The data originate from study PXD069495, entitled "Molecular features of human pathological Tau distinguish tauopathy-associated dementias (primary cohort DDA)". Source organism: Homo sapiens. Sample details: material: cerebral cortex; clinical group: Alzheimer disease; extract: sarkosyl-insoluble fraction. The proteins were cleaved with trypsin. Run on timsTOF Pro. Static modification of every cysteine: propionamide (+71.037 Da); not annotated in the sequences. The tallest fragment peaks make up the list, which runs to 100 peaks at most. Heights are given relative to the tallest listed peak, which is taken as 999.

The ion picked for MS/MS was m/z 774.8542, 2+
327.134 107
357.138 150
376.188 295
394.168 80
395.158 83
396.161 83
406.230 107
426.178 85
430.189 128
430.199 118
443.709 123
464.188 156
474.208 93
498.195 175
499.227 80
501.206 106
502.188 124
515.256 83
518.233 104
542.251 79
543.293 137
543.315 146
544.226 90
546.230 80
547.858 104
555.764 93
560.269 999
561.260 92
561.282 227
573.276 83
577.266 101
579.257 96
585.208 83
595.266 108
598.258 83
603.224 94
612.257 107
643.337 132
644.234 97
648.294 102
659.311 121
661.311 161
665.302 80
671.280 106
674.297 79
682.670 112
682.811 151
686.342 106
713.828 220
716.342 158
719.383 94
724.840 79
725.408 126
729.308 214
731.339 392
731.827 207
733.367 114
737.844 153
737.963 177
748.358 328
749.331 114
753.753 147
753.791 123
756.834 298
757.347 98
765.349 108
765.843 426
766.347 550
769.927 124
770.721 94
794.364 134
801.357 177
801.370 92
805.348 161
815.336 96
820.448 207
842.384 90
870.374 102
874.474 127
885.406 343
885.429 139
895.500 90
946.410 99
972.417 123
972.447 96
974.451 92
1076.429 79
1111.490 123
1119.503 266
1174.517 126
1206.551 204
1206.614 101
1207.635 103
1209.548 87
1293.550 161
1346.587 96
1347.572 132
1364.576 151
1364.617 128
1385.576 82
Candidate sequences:
- SPASSFSHSTPSGN[Deamidated]GK | 70%
- something unlisted | 30%
Measured neutral mass: 1547.694 Da
Matched peaks: y6 = 560.269, precursor-NH3^2+ = 766.347, precursor-H2O^2+ = 765.843, y15^2+ = 731.339, y9 = 885.406, y8 = 748.358, y4 = 376.188, y11 = 1119.503, y12 = 1206.551, b8 = 801.357, y7 = 661.311, y13 = 1293.550, y14^2+ = 682.811, y14-NH3 = 1347.572, b5 = 430.189, y14 = 1364.617, y12-NH3^2+ = 595.266, b9-H2O = 870.374, b6 = 577.266, y10 = 972.447, y14-H2O = 1346.587, b15-NH3 = 1385.576, y6-H2O = 542.251, y14-NH3^2+ = 674.297